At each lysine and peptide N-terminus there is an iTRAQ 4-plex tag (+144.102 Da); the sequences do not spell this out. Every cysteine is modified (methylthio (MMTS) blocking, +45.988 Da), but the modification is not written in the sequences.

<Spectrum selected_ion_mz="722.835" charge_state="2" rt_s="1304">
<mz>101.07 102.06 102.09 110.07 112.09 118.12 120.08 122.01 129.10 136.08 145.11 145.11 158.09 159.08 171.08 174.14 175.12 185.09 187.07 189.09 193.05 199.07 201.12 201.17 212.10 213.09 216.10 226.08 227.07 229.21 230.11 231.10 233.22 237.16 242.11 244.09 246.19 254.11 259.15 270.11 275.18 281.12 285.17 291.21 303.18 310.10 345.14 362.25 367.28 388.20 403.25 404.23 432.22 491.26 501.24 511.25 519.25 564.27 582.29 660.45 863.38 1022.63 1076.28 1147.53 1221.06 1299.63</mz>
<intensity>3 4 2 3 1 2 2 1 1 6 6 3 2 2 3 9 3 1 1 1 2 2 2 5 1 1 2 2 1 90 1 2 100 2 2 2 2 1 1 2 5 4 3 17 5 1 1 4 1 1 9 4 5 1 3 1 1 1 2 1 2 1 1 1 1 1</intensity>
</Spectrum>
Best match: GTESTQDACAK, 0.99
Calculated mass: 1443.6577 Da; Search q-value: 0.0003
Labelled peaks: {"y1": 291.21, "a1": 174.14, "intact tag": 145.11, "a2": 275.18, "b3": 432.22, "b2": 303.18, "y2": 362.25, "a3": 404.23, "imm E": 102.06, "b2-H2O": 285.17, "imm Q": 101.07, "b4-H2O": 501.24, "b7": 863.38, "y4": 582.29, "a4": 491.26, "y3": 511.25, "y4-H2O": 564.27, "b4": 519.25}

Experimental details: Sample source (organism): Mus musculus. The sample: strain: 129S1 background; material: striatal synaptosomes; itraq channels: wild type and Igf2 enhancer knockout striatum pools. Proteolysis was carried out with trypsin. MS instrument: Q Exactive.